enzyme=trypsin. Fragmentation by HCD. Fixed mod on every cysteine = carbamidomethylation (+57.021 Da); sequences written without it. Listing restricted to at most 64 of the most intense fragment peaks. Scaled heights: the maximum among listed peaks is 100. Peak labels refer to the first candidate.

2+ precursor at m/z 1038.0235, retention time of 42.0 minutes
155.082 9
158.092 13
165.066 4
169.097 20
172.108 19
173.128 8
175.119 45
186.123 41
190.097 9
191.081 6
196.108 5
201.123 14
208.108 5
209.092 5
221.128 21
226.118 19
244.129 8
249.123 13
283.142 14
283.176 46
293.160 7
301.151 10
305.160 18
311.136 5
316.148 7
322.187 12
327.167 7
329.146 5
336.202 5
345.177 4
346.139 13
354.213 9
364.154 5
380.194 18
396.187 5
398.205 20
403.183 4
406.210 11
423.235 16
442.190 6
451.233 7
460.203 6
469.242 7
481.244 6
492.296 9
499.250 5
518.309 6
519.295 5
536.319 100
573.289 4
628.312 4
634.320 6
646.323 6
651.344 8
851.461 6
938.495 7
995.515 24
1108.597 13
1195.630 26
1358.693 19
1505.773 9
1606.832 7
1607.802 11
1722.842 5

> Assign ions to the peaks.
175.119,y1
322.187,y2
423.235,y3
536.319,y4
651.344,y5
851.461,y7
938.495,y8
995.515,y9
1108.597,y10
1195.630,y11
1358.693,y12
1505.773,y13
169.097,b2
226.118,b3
354.213,b4
469.242,b5
158.092,y1-17
305.160,y2-17
406.210,y3-17
518.309,y4-18
519.295,y4-17
634.320,y5-17
208.108,b3-18
336.202,b4-18
451.233,b5-18
155.082,int. PG
173.128,int. SL-28
186.123,int. GK
201.123,int. SL
221.128,int. TF-28
244.129,int. KD
249.123,int. TF
283.142,int. FY-28
283.176,int. PGK
301.151,int. GKD
311.136,int. FY
316.148,int. SLD
327.167,int. KDT-18
345.177,int. KDT
398.205,int. PGKD
403.183,int. SSLD
499.250,int. PGKDT
646.323,int. PGKDTF

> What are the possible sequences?
- APGKDTFYSLGSSLDITFR - 99%

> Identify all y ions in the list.
y1, y2, y3, y4, y5, y7, y8, y9, y10, y11, y12 and y13.